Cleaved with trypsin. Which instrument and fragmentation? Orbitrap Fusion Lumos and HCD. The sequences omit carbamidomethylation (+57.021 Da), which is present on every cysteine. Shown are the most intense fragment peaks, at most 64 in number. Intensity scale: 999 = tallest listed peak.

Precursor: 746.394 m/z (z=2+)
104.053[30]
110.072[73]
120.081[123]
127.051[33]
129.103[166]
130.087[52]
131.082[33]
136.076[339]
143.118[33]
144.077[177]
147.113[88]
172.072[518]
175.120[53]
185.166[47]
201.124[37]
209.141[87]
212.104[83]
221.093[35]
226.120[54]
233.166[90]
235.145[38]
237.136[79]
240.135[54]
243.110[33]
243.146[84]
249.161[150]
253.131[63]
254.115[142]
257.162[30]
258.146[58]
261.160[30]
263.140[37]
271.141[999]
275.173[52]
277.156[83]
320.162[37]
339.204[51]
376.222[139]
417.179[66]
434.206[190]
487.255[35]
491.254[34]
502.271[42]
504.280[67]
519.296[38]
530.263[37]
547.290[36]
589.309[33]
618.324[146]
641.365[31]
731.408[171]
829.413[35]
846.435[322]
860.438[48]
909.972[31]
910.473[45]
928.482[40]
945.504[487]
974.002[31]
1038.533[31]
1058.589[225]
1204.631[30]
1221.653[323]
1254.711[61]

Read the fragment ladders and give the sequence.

Given a precursor m/z of 746.394 and a charge of 2+, the neutral mass equals 1490.773 Da.

y series (read from the C-terminus; start 19.018, water plus a proton):
y1 147.113: +128.095 = K
y2 275.173: +128.060 = Q
y3 376.222: +101.049 = T
y4 504.280: +128.058 = Q
y5 618.324: +114.044 = N
y6 731.408: +113.084 = L/I
y7 846.435: +115.027 = D
y8 945.504: +99.069 = V
y9 1058.589: +113.085 = L/I
y10 1221.653: +163.064 = Y
Remaining mass between the last y ion and MH+: 270.13 = tentatively N + R, order unknown

b series (read from the N-terminus; start 1.007, a proton):
b2 172.072: +171.065 = tentatively G + N, order unknown
b3 271.141: +99.069 = V
b4 434.206: +163.065 = Y
b5 547.290: +113.084 = L/I

Together the steps give {171.065}VYLVDLNQTQK, with each open stretch written as its mass. Each L may be isoleucine.

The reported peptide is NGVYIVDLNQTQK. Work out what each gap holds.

171.065 Da is NG, whose residues add up to 171.064.
Total: 1490.773 Da calculated, 1490.773 Da from the precursor.

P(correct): 99%
Explained peaks:
m/z 147.113: y(1)
m/z 275.173: y(2)
m/z 376.222: y(3)
m/z 504.280: y(4)
m/z 618.324: y(5)
m/z 731.408: y(6)
m/z 846.435: y(7)
m/z 945.504: y(8)
m/z 1058.589: y(9)
m/z 1221.653: y(10)
m/z 172.072: b(2)
m/z 271.141: b(3)
m/z 434.206: b(4)
m/z 547.290: b(5)
m/z 129.103: y(1)-H2O
m/z 130.087: y(1)-NH3
m/z 257.162: y(2)-H2O
m/z 258.146: y(2)-NH3
m/z 487.255: y(4)-NH3
m/z 829.413: y(7)-NH3
m/z 928.482: y(8)-NH3
m/z 1204.631: y(10)-NH3
m/z 253.131: b(3)-H2O
m/z 254.115: b(3)-NH3
m/z 417.179: b(4)-NH3
m/z 530.263: b(5)-NH3
m/z 144.077: a(2)
m/z 243.146: a(3)
m/z 519.296: a(5)
m/z 235.145: internal VY-CO
m/z 243.110: internal NQ
m/z 249.161: internal YI-CO
m/z 263.140: internal VY
m/z 277.156: internal YI
m/z 320.162: internal GVY
m/z 491.254: internal YIVD
m/z 136.076: imm. Y